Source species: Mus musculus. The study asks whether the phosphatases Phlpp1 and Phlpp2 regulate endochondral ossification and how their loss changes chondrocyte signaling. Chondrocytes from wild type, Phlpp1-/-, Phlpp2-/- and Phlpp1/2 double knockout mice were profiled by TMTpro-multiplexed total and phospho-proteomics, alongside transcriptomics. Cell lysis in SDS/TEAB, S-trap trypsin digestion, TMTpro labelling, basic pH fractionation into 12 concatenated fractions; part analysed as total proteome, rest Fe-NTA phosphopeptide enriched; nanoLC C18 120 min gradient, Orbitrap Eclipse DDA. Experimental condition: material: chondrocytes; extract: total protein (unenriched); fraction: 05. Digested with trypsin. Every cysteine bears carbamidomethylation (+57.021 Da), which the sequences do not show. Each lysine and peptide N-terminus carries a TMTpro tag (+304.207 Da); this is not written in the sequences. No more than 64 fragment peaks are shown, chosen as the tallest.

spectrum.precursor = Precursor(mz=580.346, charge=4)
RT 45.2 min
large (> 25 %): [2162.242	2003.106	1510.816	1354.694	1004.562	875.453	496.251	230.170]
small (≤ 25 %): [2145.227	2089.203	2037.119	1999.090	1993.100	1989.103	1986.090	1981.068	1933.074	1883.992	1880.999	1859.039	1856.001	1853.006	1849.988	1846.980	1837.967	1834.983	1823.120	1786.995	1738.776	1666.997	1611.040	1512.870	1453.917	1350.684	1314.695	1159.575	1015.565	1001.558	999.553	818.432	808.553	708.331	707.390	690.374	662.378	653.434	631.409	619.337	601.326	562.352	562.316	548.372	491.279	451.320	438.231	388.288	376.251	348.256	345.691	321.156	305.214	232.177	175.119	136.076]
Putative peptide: AKPVSSKPDSAYR
P(correct): 0.99
PTMs: only the fixed ones
Molecular formula: C85[13C]21H175N21[15N]6O29
Monoisotopic mass: 2317.3576 Da
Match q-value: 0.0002
From protein: Fatty acid CoA ligase Acsl3 (Acsl3, Q9CZW4)
Protein positions: 57-69
Observed mass: 2317.355 Da
Residues whose order the peaks leave open: S5-K7, P8-D9, S10-Y12
Ions assigned:
m/z 496.251: y4+
m/z 1510.816: y11+
m/z 305.214: tag ion
m/z 708.331: y6+
m/z 175.119: y1+
m/z 808.553: b2+
m/z 376.251: b1+
m/z 1314.695: y9+
m/z 1611.040: b7+
m/z 707.390: y10++
m/z 136.076: imm(Y)
m/z 321.156: y2-NH3+
m/z 1823.120: b9+
m/z 348.256: a1+